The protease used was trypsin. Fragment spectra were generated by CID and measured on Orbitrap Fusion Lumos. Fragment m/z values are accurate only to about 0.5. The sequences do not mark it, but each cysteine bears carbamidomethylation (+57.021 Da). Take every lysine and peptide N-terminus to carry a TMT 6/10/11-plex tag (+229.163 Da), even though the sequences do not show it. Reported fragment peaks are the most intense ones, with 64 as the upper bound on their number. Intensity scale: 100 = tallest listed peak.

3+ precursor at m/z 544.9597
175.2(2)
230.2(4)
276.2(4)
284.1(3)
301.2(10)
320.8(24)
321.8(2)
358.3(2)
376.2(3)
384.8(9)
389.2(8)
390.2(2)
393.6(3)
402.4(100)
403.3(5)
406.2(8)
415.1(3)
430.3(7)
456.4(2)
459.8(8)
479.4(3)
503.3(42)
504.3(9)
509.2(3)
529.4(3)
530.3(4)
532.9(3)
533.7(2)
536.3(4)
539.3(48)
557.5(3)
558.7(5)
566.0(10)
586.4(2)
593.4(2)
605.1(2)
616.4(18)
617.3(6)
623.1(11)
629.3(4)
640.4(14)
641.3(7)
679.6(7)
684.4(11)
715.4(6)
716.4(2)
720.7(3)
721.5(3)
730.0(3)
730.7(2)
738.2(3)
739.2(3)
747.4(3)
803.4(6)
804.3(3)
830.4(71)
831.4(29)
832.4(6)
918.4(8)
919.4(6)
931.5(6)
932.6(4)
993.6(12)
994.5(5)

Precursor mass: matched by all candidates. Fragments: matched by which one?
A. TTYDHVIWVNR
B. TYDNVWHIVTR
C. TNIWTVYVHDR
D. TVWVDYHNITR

(D)

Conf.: near certain
Explained peaks:
y(1): 175.2
y(2): 276.2
y(5)^2: 320.8
y(3): 389.2
y(3) 13C: 390.2
y(6)^2: 402.4
b(2): 430.3
y(7)^2: 459.8
y(4): 503.3
y(4) 13C: 504.3
y(8)^2: 509.2
parent-18^3: 539.3
b(7)^2: 566.0
b(3): 616.4
b(3) 13C: 617.3
b(8)^2: 623.1
y(5): 640.4
y(5) 13C: 641.3
b(4): 715.4
b(4) 13C: 716.4
b(10)^2: 730.0
y(6): 803.4
y(6) 13C: 804.3
b(5): 830.4
b(5) 13C: 831.4
y(7): 918.4
b(6): 993.6
b(6) 13C: 994.5